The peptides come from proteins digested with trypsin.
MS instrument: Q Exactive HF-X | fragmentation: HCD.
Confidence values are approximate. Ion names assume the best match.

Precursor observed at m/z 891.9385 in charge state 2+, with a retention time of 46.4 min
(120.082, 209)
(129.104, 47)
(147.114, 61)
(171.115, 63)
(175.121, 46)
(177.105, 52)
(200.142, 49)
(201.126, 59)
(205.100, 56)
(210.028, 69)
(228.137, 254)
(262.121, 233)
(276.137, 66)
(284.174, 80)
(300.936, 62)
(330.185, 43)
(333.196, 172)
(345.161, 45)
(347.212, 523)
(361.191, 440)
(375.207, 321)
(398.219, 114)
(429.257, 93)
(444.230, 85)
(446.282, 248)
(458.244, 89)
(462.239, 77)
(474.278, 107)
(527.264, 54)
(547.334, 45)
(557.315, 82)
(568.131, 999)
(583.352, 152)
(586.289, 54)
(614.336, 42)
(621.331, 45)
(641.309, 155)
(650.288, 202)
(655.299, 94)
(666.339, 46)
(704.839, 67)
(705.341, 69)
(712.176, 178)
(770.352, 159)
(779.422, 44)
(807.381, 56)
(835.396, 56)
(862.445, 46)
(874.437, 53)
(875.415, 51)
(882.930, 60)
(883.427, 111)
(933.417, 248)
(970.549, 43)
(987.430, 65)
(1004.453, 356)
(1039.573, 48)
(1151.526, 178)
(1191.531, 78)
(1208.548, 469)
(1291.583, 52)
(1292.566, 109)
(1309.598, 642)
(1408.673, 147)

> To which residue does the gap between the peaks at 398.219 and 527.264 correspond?
Measured gap 129.045 versus residue mass 129.043: a match to glutamate (E).

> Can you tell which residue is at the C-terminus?
That is lysine (K).

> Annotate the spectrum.
- y11, 1309.60
- a4, 347.21
- y10, 1208.55
- int. GGFV, 361.19
- y8, 1004.45
- b4, 375.21
- b3, 228.14
- a5, 446.28
- y7, 933.42
- int. GGF, 262.12
- F immonium, 120.08
- y9, 1151.53
- y6, 770.35
- y5, 641.31
- y12, 1408.67
- y3, 398.22
- prec-NH3²⁺, 883.43
- y11-NH3, 1292.57
- b5, 474.28
- y11²⁺, 655.30
- b6-H2O, 557.32
- y2, 284.17
- y10-NH3, 1191.53
- y12²⁺ M+1, 705.34
- y12²⁺, 704.84
- int. GFA, 276.14
- y8-NH3, 987.43
- b2, 171.12
- y1, 147.11
- prec-H2O²⁺, 882.93
- int. VT, 201.13
- y15²⁺, 835.40
- int. GF, 205.10
- y4, 527.26
- y11-H2O, 1291.58
- int. GF-CO, 177.11
- a3, 200.14
- y1-H2O, 129.10
- b8, 779.42
- b7-H2O, 614.34

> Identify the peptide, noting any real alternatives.
1. IGGFVTGFAYENENHK - almost certain

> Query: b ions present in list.
b2, b3, b4, b5 and b8.